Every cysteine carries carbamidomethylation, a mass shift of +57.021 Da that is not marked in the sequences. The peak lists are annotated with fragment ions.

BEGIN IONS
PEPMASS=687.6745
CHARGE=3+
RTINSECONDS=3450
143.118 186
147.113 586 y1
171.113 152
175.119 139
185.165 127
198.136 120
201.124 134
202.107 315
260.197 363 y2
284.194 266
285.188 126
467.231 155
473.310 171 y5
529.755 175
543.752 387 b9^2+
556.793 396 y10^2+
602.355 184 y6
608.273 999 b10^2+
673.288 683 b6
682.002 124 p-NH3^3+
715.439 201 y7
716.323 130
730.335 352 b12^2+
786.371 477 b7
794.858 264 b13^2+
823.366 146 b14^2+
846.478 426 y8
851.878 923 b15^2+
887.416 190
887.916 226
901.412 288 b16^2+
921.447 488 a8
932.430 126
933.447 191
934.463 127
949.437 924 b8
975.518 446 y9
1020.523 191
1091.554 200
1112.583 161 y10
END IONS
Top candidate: TREGNDLYHEMIEGGVIK
Match probability: 0.99
Close rivals: none in contention
PTMs: none | Precursor mass error: +1.0 ppm | Bond coverage: 12 of 17 | Species: Ectocarpus siliculosus | Stretches of unproven order: T1-D6

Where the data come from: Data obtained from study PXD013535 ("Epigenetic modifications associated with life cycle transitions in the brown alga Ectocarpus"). Sample species: Ectocarpus siliculosus. Sample details: strain: Ec32; material: histones from isolated nuclei; extract: acid-extracted histones, SDS-PAGE gel band, protease digest. Proteolysis was carried out with trypsin. Instrument: Q Exactive HF-X, HCD.